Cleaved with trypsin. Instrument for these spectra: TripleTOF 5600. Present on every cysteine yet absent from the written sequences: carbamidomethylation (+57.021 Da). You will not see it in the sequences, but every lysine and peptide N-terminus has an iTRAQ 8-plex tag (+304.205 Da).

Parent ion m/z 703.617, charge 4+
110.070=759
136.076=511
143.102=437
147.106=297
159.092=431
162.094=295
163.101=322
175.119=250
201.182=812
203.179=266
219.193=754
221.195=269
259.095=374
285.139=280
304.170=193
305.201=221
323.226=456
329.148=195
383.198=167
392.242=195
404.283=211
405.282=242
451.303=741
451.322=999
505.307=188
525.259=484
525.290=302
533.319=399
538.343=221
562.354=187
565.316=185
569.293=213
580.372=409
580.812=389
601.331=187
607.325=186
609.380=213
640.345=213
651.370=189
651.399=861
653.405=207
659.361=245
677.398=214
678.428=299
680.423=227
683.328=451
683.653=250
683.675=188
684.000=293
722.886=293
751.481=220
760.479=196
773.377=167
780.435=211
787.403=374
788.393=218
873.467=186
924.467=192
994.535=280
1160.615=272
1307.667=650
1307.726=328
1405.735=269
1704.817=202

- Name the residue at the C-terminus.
  Lysine [K].

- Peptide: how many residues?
  19 residues.

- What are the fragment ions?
  451.322 is y1 +K; 580.372 is y2 +E; 651.399 is y3 +A; 994.535 is y6 +DDI; 392.242 is b1 +S; 1160.615 is b8; 580.812 is b8²⁺; 1307.667 is b9 +F; 722.886 is b10²⁺ +H; 787.403 is b11²⁺ +E; 525.259 is b11³⁺; 1704.817 is b12 +M; 683.328 is b15³⁺ +LDD; 562.354 is y2-H2O; 110.070 is imm H

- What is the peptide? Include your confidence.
  SSIDREPAFHEMLDDIAEK (confidence 99%)

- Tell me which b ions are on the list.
  b1, b8, b9, b10, b11, b12 and b15.

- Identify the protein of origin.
  Golgi to ER traffic protein (Ahy_A04g018805, A0A445DEM7), residues 320 to 338 (shared; other genes: 2).

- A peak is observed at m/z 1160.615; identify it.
  Assignment for m/z 1160.615: b8, i.e. the first 8 residues (SSIDREPA), charge 1+.

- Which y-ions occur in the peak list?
  y1, y2, y3 and y6.